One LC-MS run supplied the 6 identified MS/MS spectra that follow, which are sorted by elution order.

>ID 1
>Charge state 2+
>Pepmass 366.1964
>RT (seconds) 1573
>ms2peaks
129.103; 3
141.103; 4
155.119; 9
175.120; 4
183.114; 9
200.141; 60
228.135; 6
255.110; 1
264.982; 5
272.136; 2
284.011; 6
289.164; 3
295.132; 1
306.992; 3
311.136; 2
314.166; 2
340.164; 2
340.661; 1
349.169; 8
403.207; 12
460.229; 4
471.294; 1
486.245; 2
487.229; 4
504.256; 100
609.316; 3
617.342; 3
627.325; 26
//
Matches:
#1 NITNNR, 0.99
Fragment matches: y1 (175.120), a2 (200.141), b2 (228.135), y2-NH3 (272.136), y2 (289.164), y3 (403.207), y4-H2O (486.245), y4-NH3 (487.229), y4 (504.256), y5 (617.342)

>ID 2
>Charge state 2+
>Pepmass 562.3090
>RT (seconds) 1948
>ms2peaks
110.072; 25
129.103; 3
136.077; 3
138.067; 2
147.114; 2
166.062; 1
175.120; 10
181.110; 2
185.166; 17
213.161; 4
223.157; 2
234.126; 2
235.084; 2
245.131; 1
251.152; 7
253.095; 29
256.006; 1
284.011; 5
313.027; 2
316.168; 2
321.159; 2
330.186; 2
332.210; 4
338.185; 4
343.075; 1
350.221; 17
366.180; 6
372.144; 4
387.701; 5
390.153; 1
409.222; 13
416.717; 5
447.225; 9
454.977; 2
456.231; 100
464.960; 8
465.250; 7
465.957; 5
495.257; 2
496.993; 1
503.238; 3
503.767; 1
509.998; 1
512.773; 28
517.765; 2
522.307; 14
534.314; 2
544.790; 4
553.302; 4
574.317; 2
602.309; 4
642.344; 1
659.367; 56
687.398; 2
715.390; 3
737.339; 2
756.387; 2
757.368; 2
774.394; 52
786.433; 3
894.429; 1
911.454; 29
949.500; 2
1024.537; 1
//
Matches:
#1 VLHDHIAYR, 0.99
Fragment matches: Imm-H (110.072), Imm-Y (136.077), y1 (175.120), a2 (185.166), b2 (213.161), internal-LH-CO (223.157), internal-LH (251.152), internal-HD (253.095), y2-NH3 (321.159), y5^2+ (330.186), b3-H2O (332.210), y2 (338.185), b3 (350.221), internal-LHD (366.180), y6^2+ (387.701), internal-HDH (390.153), y3 (409.222), y7-H2O^2+ (447.225), y7^2+ (456.231), b4 (465.250), internal-LHDH (503.238), y8-H2O^2+ (503.767), y8^2+ (512.773), y4 (522.307), precursor-H2O^2+ (553.302), a5 (574.317), b5 (602.309), y5-NH3 (642.344), y5 (659.367), a6 (687.398), b6 (715.390), y6-H2O (756.387), y6-NH3 (757.368), y6 (774.394), b7 (786.433), y7-NH3 (894.429), y7 (911.454), b8 (949.500), y8 (1024.537)

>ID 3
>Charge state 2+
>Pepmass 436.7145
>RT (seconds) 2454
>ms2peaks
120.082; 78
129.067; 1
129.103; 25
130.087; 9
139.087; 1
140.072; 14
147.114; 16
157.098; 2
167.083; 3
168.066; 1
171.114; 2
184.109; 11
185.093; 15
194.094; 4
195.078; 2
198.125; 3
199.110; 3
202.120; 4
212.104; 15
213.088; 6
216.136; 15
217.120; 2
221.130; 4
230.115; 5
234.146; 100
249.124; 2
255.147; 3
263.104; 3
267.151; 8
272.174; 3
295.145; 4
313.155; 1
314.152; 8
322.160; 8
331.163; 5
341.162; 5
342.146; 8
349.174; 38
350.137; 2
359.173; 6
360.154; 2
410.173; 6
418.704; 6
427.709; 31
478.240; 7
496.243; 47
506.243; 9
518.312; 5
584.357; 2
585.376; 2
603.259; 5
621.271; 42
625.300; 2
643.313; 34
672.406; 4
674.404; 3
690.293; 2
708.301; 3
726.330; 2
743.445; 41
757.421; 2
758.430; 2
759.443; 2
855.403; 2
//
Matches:
#1 QTFFDSK, 0.99
Fragment matches: Imm-F (120.082), y1-H2O (129.103), y1-NH3 (130.087), y1 (147.114), a2 (202.120), b2-H2O (212.104), b2-NH3 (213.088), y2-H2O (216.136), y2-NH3 (217.120), internal-TF-CO (221.130), b2 (230.115), y2 (234.146), internal-TF (249.124), internal-FD (263.104), internal-FF-CO (267.151), internal-FF (295.145), y5-H2O^2+ (313.155), y5^2+ (322.160), y3-H2O (331.163), y3 (349.174), internal-FDS (350.137), b3-H2O (359.173), b3-NH3 (360.154), internal-FFD (410.173), precursor-H2O^2+ (427.709), y4 (496.243), b4-H2O (506.243), b5-H2O (621.271), y5-H2O (625.300), y5 (643.313), b6-H2O (708.301)

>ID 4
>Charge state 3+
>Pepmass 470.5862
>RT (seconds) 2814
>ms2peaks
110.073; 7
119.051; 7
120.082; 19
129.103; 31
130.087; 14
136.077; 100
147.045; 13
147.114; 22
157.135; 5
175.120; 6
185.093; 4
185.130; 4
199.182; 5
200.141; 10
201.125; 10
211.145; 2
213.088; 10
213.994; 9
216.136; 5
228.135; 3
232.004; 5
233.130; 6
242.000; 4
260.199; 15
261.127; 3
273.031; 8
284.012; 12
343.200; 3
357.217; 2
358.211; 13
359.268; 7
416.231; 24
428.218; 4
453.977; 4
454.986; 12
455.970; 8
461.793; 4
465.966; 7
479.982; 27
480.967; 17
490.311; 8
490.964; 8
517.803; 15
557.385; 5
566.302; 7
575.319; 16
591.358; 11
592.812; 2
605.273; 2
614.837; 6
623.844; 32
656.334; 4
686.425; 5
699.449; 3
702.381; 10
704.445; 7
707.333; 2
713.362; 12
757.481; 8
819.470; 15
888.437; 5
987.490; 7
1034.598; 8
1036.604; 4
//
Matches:
#1 YPDSKDLTMVLK, 0.99
Fragment matches: y1-H2O (129.103), y1-NH3 (130.087), Imm-Y (136.077), y1 (147.114), internal-PD-CO (185.093), internal-PD (213.088), internal-SK (216.136), a2 (233.130), y2 (260.199), b2 (261.127), internal-KDL (357.217), y3 (359.268), y11^3+ (416.231), internal-PDSK (428.218), y4 (490.311), y9^2+ (517.803), y10^2+ (575.319), y5 (591.358), y11-H2O^2+ (614.837), y11^2+ (623.844), internal-PDSKDL (656.334), y6-H2O (686.425), y6 (704.445), y7 (819.470), y9 (1034.598)

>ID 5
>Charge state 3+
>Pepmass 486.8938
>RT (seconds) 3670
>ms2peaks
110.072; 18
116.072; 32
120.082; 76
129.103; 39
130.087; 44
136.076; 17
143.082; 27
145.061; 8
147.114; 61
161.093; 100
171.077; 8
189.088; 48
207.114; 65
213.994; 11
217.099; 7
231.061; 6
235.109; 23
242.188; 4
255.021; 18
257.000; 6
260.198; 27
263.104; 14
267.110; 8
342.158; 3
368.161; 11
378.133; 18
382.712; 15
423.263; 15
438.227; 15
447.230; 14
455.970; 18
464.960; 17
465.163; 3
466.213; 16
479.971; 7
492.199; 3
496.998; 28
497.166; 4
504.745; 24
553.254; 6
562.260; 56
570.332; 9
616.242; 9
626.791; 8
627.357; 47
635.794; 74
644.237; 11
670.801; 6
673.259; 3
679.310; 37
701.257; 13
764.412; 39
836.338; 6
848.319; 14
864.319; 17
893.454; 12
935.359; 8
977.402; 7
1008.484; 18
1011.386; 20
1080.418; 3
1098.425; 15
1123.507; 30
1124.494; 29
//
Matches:
#1 TSFDDEHGFYLK, 0.99
Fragment matches: Imm-H (110.072), Imm-F (120.082), y1-H2O (129.103), y1-NH3 (130.087), Imm-Y (136.076), y1 (147.114), a2 (161.093), b2-H2O (171.077), b2 (189.088), internal-SF-CO (207.114), internal-SF-H2O (217.099), internal-DD (231.061), internal-SF (235.109), y2-H2O (242.188), y2 (260.198), internal-FD (263.104), internal-EH (267.110), internal-HGF (342.158), internal-GFY (368.161), internal-FDD (378.133), y6^2+ (382.712), y3 (423.263), y7-H2O^2+ (438.227), y7^2+ (447.230), internal-SFDD (465.163), internal-DDEH (497.166), y8^2+ (504.745), y9-H2O^2+ (553.254), y9^2+ (562.260), y4 (570.332), y10-H2O^2+ (626.791), y5 (627.357), y10^2+ (635.794), y11-NH3^2+ (670.801), y11^2+ (679.310), y6 (764.412), y7 (893.454), y8 (1008.484), y9 (1123.507)

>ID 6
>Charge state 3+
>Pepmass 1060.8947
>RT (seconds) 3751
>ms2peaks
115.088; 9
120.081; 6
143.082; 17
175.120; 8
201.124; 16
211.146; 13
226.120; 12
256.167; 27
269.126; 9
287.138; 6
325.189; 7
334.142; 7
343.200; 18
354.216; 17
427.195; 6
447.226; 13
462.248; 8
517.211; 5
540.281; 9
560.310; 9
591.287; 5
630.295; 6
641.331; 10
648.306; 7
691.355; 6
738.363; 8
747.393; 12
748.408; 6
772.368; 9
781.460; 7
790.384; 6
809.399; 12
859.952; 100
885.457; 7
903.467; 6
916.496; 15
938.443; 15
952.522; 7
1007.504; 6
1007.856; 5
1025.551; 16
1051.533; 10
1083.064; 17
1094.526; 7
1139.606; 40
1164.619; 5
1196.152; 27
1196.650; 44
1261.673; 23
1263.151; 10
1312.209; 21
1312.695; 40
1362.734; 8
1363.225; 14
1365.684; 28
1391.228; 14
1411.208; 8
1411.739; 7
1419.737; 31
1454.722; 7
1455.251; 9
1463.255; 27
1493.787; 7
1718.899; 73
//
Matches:
#1 AALSGGTTMIIDFAIPQKGGSLIEAFETWR, 0.99
Fragment matches: a2 (115.088), Imm-F (120.081), b2 (143.082), y1 (175.120), internal-LS (201.124), internal-IP (211.146), internal-PQ (226.120), b3 (256.167), b4-H2O (325.189), internal-DFA (334.142), b4 (343.200), internal-PQK (354.216), internal-IDFA (447.226), y3 (462.248), b7-H2O (540.281), y4 (591.287), b8-H2O (641.331), y5 (738.363), y13^2+ (747.393), b9-H2O (772.368), b9 (790.384), y6 (809.399), y15^2+ (859.952), b10-H2O (885.457), b10 (903.467), y16^2+ (916.496), y7 (938.443), y18^2+ (1025.551), y8 (1051.533), y19^2+ (1083.064), y20^2+ (1139.606), y9 (1164.619), y21^2+ (1196.152), y21^2+ isotope (1196.650), y22^2+ (1261.673), y12 (1365.684), y25^2+ (1391.228), y26^2+ (1419.737), y27^2+ (1463.255), y13 (1493.787), y15 (1718.899)

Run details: This sample is of Homo sapiens origin. Protein cleavage by trypsin. The fragmentation method was HCD.